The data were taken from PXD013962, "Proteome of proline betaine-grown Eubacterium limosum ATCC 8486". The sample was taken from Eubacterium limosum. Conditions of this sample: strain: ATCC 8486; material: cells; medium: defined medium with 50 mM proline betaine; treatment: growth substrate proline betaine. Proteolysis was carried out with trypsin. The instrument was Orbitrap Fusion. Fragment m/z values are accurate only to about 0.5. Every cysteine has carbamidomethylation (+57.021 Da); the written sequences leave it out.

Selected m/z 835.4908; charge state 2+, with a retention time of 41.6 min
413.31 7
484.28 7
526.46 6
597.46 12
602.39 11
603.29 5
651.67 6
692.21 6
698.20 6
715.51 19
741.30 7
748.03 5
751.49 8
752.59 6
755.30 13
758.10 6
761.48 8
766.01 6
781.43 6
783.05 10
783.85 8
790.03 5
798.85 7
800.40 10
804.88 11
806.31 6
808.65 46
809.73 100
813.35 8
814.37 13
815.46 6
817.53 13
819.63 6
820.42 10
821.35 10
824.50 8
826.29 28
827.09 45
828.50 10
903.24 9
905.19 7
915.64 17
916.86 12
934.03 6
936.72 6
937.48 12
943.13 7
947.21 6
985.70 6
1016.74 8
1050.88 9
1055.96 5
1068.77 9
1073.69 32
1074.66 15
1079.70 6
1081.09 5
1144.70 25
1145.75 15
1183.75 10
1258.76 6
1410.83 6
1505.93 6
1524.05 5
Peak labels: 413.31 (b4), 526.46 (b5), 597.46 (b6), 602.39 (y5), 603.29 (y5 M+1), 715.51 (y6), 824.50 (b9-H2O), 828.50 (y7), 915.64 (y8), 1016.74 (y9), 1068.77 (b11), 1073.69 (y10), 1074.66 (y10 M+1), 1144.70 (y11), 1145.75 (y11 M+1), 1183.75 (b12), 1410.83 (b14), 1505.93 (b15-H2O), 1524.05 (b15)
Potential peptides:
#1 ADIIIAGTSILDNILK - 0.99
Modified residues: none; Elemental formula: C75H132N18O24; Mass error: +0.5 ppm; Cleavages seen: 11 of 15; Residues the ladder does not order: A1-I4, N13-I14